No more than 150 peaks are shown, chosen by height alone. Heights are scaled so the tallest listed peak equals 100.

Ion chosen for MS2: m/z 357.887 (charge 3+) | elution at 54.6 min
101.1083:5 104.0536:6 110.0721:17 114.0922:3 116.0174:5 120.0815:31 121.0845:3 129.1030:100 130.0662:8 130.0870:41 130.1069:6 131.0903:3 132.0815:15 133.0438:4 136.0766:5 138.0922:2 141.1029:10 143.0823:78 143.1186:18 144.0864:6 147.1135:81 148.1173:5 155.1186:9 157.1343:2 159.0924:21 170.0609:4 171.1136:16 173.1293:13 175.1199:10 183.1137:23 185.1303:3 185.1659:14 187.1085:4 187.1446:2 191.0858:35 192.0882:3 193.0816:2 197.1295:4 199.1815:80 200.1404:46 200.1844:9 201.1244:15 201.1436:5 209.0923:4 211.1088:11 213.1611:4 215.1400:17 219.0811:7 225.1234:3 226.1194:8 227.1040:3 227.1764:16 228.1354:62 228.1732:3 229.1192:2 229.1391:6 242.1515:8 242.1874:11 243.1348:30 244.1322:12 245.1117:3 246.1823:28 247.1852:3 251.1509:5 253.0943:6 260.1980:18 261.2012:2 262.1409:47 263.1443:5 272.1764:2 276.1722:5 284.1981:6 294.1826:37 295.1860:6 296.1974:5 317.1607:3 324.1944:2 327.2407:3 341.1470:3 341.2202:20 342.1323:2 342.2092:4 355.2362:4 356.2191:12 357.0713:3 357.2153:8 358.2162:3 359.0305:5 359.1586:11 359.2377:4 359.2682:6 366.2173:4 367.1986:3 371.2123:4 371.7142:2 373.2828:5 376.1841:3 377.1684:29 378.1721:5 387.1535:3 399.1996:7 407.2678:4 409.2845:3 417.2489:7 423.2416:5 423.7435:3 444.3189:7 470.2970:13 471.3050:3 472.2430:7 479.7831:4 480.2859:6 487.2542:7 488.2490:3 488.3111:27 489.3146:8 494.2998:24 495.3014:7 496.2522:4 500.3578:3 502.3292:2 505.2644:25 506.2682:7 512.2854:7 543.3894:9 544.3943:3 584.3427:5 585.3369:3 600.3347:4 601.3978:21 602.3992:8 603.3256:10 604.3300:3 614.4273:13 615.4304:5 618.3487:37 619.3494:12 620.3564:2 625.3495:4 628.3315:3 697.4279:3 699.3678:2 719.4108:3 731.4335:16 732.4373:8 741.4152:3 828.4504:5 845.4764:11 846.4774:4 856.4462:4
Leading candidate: LLNIIKDDK
Assignment confidence: 99%
Intensity explained: 39% | Bonds covered: 8 of 8 | Protein match: Mrs7p (MRS7, A0A1D8PCG9) | Species: Candida albicans | Observed mass: 1070.639 Da | Residues whose order the peaks leave open: none
Peak identities: 101.1083 immonium K, 129.1030 y1-H2O, 130.0870 y1-NH3, 130.1069 y1-H2O+i, 131.0903 y1-NH3+i, 147.1135 y1, 148.1173 y1+i, 199.1815 a2, 200.1844 a2+i, 227.1764 b2, 244.1322 y2-H2O, 245.1117 y2-NH3, 262.1409 y2, 263.1443 y2+i, 324.1944 b3-NH3, 341.2202 b3, 357.2153 int(IKD), 358.2162 int(IKD)+i, 359.1586 y3-H2O, 366.2173 y6^2, 377.1684 y3, 378.1721 y3+i, 423.2416 y7^2, 423.7435 y7^2+i, 470.2970 int(IIKD), 471.3050 int(IIKD)+i, 472.2430 int(IKDD), 479.7831 y8^2, 487.2542 y4-H2O, 505.2644 y4, 506.2682 y4+i, 600.3347 y5-H2O, 618.3487 y5, 619.3494 y5+i, 620.3564 y5+2i, 731.4335 y6, 732.4373 y6+i, 828.4504 y7-NH3, 845.4764 y7, 846.4774 y7+i

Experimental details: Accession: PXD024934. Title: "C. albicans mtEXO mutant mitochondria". organism=Candida albicans. Conditions of this sample: material: isolated mitochondria; extract: FASP trypsin digest. Digestion was done with trypsin. Instrument: LTQ Orbitrap Elite (fragmentation by HCD).